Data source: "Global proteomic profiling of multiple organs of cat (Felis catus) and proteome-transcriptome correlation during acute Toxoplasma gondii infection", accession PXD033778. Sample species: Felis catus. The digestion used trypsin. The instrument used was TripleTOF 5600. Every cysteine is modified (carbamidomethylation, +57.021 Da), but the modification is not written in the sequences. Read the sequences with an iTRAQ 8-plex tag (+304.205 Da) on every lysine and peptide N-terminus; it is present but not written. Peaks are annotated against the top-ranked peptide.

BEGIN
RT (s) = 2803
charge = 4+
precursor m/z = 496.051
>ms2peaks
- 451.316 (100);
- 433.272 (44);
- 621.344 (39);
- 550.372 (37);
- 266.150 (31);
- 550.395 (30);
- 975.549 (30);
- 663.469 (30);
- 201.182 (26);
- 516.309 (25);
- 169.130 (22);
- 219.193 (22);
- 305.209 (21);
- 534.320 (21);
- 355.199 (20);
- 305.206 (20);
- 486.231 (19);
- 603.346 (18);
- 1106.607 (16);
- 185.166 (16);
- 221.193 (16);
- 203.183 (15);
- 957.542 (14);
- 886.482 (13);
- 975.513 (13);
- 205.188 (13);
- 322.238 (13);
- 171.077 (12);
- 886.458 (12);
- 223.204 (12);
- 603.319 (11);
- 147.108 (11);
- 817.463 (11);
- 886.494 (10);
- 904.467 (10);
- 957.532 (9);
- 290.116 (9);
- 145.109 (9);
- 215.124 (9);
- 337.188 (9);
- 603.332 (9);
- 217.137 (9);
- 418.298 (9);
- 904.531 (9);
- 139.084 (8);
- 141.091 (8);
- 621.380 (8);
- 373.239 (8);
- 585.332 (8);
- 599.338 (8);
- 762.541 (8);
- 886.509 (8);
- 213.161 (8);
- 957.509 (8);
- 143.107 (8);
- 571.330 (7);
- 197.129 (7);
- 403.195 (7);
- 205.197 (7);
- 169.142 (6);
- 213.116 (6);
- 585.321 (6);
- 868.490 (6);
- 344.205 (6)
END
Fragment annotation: 451.316 = y1 +K, 550.395 = y2 +V, 663.469 = y3 +L, 762.541 = y4 +V, 433.272 = b1 +Q, 534.320 = b2 +T, 621.344 = b3 +S, 817.463 = b5 +PV, 975.549 = b7 +SA, 516.309 = b2-H2O, 603.346 = b3-H2O, 886.494 = b6-H2O, 957.532 = b7-H2O, 290.116 = internal SAM, 355.199 = internal PVSA
Matches:
* QTSPVSAMLVLVK (99%)
PTMs: only the fixed ones | Chemical formula: C75[13C]14H157N21[15N]2O24S | Theoretical neutral mass: 1980.1903 Da | Matched intensity: 40% | Protein: EGF-like domain-containing protein (EFEMP1, A0ABI7VR07) | Precursor neutral mass: 1980.175 Da | Residues the ladder does not order: P4-V5, S6-A7, M8-L9